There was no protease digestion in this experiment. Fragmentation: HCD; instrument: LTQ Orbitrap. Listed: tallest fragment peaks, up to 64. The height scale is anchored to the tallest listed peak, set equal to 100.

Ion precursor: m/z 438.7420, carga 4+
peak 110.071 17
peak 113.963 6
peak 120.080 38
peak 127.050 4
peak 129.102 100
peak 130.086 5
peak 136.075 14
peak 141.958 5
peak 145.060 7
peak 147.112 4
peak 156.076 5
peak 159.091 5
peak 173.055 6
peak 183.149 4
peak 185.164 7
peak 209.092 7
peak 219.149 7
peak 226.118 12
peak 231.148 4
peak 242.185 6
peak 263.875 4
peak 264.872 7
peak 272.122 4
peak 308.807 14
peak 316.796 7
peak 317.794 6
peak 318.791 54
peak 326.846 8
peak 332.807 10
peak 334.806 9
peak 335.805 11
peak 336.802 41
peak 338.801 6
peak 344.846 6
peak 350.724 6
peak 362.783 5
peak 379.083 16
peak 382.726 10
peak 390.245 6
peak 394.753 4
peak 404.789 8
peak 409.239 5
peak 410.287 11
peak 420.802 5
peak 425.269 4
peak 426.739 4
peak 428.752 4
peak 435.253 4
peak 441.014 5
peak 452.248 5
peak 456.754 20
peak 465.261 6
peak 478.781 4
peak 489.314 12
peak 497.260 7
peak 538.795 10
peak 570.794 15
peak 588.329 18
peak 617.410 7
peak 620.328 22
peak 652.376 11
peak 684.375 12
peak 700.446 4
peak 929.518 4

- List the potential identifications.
  DGVIKVFNDM(ox)KVRKS (0.99)

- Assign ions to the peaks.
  {"390.245": "y3 +RKS", "489.314": "y4 +V", "617.410": "y5 +K", "382.726": "y6(2+) +M(ox)", "497.260": "y8(2+) +ND", "570.794": "y9(2+) +F", "620.328": "y10(2+) +V", "684.375": "y11(2+) +K", "173.055": "b2 +DG", "272.122": "b3 +V", "700.446": "y6-CH4SO", "350.724": "y6-CH4SO(2+)", "929.518": "y8-CH4SO", "465.261": "y8-CH4SO(2+)", "538.795": "y9-CH4SO(2+)", "588.329": "y10-CH4SO(2+)", "652.376": "y11-CH4SO(2+)", "145.060": "a2", "120.080": "Imm-F"}

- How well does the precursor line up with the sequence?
  The m/z calculates to 438.7423, so the error is -0.6 ppm.

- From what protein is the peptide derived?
  Cofilin-1 (CFL1, P23528), residues 9 to 23.

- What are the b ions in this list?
  b2 and b3.